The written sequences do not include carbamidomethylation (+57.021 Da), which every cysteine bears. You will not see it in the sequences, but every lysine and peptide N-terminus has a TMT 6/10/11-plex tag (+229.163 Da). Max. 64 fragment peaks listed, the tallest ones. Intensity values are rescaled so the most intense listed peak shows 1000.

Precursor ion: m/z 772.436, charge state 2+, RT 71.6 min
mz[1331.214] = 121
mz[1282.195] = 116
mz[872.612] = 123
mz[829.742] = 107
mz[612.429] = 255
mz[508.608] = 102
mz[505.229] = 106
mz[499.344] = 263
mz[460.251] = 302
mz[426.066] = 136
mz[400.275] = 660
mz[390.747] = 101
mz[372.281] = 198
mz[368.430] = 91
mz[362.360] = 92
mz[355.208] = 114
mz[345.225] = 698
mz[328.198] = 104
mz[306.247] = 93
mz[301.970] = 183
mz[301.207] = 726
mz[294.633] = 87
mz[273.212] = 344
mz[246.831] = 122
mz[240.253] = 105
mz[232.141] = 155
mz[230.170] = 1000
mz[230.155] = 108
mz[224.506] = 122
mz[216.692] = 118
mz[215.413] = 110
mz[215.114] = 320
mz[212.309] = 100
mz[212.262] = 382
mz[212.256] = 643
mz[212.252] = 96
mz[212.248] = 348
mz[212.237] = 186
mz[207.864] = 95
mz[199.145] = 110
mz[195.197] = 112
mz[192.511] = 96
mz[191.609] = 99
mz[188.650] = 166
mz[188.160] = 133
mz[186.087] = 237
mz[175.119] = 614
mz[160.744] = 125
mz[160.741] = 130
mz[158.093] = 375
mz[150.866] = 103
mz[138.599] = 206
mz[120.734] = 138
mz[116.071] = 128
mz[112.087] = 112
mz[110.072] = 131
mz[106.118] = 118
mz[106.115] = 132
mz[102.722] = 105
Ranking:
* AVVLTANADDLGR | almost certain
PTMs: only the fixed ones
Explained intensity: 52%
Bonds covered: 8 of 12
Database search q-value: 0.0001
Observed mass: 1542.857 Da
Order not shown by the fragments: T5-D9
Fragment annotation: 112.09 -> imm R-NH3, 158.09 -> y1-NH3, 175.12 -> y1, 186.09 -> int AN, 199.15 -> int VV, 215.11 -> y2-NH3, 230.17 -> cleaved tag, 232.14 -> y2, 273.21 -> a1, 301.21 -> b1, 328.20 -> y3-NH3, 345.23 -> y3, 372.28 -> a2, 400.28 -> b2, 460.25 -> y4, 499.34 -> b3, 612.43 -> b4

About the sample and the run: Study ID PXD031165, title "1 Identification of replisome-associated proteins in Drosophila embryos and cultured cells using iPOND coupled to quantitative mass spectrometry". Derived from Drosophila melanogaster. Recorded for this sample: material: whole embryos; time: 3-5 h after egg laying (post-MZT); extract: iPOND streptavidin pull-down of EdU-labelled nascent chromatin; multiplexed conditions: EdU pulse and thymidine chase replicates. The peptides come from proteins digested with trypsin. Precursor fragmentation: HCD.